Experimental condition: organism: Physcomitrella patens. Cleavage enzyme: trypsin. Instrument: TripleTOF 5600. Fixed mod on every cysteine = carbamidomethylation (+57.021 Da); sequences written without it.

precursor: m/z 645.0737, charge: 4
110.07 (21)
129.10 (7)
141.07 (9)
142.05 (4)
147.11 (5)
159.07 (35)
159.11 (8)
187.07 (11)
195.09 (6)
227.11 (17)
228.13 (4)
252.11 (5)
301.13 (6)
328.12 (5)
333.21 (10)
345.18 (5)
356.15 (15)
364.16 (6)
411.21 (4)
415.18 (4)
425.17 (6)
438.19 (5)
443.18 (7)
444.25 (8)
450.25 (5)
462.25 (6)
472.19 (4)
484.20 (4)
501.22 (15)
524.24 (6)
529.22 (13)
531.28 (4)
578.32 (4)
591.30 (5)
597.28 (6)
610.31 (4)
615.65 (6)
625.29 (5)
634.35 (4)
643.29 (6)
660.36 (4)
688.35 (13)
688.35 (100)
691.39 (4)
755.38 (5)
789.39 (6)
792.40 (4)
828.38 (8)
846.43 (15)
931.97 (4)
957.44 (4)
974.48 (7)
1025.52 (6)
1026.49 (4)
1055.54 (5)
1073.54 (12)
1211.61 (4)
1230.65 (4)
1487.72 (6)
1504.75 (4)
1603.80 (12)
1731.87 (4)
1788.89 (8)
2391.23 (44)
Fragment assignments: 147.11 (y1), 333.21 (y3), 462.25 (y4), 591.30 (y5), 688.35 (y6), 789.39 (y7), 846.43 (y8), 974.48 (y9), 1073.54 (y10), 2391.23 (y23), 187.07 (b2), 1504.75 (b15), 1603.80 (b16), 1731.87 (b17), 1788.89 (b18), 444.25 (y4-H2O), 957.44 (y9-NH3), 1055.54 (y10-H2O), 1211.61 (y12-H2O), 1487.72 (b15-NH3), 159.07 (a2), 195.09 (GH internal), 227.11 (PE internal), 356.15 (PEE internal), 415.18 (NYH internal), 443.18 (PEES internal), 472.19 (GNYH internal), 110.07 (immonium H)
Assignment: DAGGNYHILNVGHGVVQGTPEESVK [probable, 90%]
Molecular formula: C111H173N33O38 | Calculated monoisotopic mass: 2576.2619 Da | Precursor error: +1.5 ppm | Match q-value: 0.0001